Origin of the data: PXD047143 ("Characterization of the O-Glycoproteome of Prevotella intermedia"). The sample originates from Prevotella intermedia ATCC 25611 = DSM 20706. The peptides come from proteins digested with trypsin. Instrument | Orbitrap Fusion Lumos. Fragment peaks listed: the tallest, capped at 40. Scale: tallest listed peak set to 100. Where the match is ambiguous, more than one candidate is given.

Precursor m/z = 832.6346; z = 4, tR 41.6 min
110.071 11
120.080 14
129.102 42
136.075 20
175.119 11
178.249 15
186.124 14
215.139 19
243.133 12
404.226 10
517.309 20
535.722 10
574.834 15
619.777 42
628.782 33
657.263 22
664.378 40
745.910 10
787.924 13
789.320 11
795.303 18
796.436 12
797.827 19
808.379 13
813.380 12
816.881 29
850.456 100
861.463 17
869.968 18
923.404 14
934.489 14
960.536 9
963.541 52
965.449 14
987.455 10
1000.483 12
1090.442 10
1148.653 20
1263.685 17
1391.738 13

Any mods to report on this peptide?
Yes. Modification(s): oxidation on M8 and oxidation on M11.

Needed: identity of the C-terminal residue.
R (arginine).

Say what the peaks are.
y1 +R (175.119) | y3 +QT (404.226) | y4 +L (517.309) | y5 +F (664.378) | y6 +W (850.456) | y7 +L (963.541) | y9 +GK (1148.653) | y9^2+ (574.834) | y10 +D (1263.685) | y11 +Q (1391.738) | y12^2+ +V (745.910) | y13^2+ +T (796.436) | y14^2+ +F (869.968) | y15^2+ +E (934.489) | b2 +LE (243.133) | b6 (808.379) | b7 +D (923.404) | b8^2+ +M[+15.9949] (535.722) | b10^2+ +QD (657.263) | b12^2+ +M[+15.9949]E (795.303) | b17^2+ (1090.442) | y13-NH3^2+ (787.924) | y14-NH3^2+ (861.463) | a2 (215.139) | int GK (186.124) | immonium H (110.071) | immonium F (120.080) | immonium Y (136.075)

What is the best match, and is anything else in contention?
LEQHYHDM[+15.9949]QDM[+15.9949]EFTVQDGKLWFLQTR (prob. 99%)

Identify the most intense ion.
Ion y6 is the peak at m/z 850.456: the last 6 residues (WFLQTR), charge 1+.